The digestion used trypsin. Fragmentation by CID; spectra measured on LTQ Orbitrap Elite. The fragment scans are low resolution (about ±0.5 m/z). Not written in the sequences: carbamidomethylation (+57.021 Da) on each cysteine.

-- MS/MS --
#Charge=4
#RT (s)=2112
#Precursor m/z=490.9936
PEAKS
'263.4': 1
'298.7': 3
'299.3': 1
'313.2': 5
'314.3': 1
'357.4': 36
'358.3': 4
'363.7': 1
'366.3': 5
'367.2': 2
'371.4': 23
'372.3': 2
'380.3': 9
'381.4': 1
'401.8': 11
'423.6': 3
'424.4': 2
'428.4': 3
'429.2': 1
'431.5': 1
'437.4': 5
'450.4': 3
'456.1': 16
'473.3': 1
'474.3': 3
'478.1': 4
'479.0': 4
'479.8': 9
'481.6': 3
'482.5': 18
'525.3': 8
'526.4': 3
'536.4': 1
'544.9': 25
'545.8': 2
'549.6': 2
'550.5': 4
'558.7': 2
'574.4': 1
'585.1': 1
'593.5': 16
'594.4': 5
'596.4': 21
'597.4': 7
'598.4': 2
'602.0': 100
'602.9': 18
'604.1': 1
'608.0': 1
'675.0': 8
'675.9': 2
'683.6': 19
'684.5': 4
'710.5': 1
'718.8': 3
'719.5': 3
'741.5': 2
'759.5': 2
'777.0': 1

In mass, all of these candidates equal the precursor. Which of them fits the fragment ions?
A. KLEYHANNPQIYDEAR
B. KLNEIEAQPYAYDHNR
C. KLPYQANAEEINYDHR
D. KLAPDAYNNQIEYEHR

D

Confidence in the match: confident, 99%
Fragment assignments: 313.2 = b3; 380.3 = b7(2+); 401.8 = y9(3+); 437.4 = b8(2+); 456.1 = y10(3+); 479.8 = y11(3+); 525.3 = b5; 526.4 = b5+i; 544.9 = y8(2+); 596.4 = b6; 597.4 = b6+i; 602.0 = y9(2+); 683.6 = y10(2+); 718.8 = y11(2+); 759.5 = b7